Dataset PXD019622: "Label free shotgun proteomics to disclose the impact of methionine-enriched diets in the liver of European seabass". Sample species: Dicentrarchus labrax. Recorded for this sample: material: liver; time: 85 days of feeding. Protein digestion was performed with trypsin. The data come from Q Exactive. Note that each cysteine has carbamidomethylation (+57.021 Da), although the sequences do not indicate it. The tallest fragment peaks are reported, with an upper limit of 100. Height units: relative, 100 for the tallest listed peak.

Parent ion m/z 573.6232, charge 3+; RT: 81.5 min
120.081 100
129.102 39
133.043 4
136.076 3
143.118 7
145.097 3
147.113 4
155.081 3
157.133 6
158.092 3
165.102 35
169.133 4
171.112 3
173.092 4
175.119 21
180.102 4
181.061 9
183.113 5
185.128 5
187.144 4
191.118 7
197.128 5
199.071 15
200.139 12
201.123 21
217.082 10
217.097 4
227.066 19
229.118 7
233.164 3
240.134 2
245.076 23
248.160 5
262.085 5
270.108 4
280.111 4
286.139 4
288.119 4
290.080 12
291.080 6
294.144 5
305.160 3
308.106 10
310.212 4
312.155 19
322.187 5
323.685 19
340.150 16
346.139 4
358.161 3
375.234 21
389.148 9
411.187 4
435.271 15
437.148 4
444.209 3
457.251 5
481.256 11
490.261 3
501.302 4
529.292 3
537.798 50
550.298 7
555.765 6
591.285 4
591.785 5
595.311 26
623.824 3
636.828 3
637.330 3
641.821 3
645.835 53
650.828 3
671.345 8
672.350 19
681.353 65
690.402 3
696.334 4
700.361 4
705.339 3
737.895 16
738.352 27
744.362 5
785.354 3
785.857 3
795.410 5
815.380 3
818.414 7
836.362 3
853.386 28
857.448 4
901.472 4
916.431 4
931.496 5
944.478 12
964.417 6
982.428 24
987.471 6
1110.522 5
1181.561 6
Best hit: EDIATDISLDRDLSR (almost certain)
PTMs: none
Chemical formula: C70H119N21O29
Calculated mass: 1717.8483 Da
Precursor error: -0.3 ppm
Cleavages seen: 11 of 14
Organism: Dicentrarchus labrax
Precursor neutral mass: 1717.848 Da
Order not fixed by the main ion series: S8-D10, L13-S14
What each peak is: 681.35 -> y12²⁺, 645.84 -> y11²⁺, 537.80 -> y9²⁺, 595.31 -> y10²⁺, 245.08 -> b2, 375.23 -> y3, 175.12 -> y1, 672.35 -> y12-H2O²⁺, 323.69 -> y5²⁺, 227.07 -> b2-H2O, 340.15 -> b3-H2O, 737.90 -> y13²⁺, 944.48 -> y8-NH3, 481.26 -> y8²⁺, 217.08 -> a2, 795.41 -> y14²⁺, 744.36 -> y6-NH3, 857.45 -> y7-NH3, 270.11 -> internal ATD-H2O, 411.19 -> b4-H2O, 288.12 -> internal ATD, 158.09 -> y1-NH3, 490.26 -> y4, 637.33 -> y11-H2O²⁺+i, 636.83 -> y11-H2O²⁺, 358.16 -> b3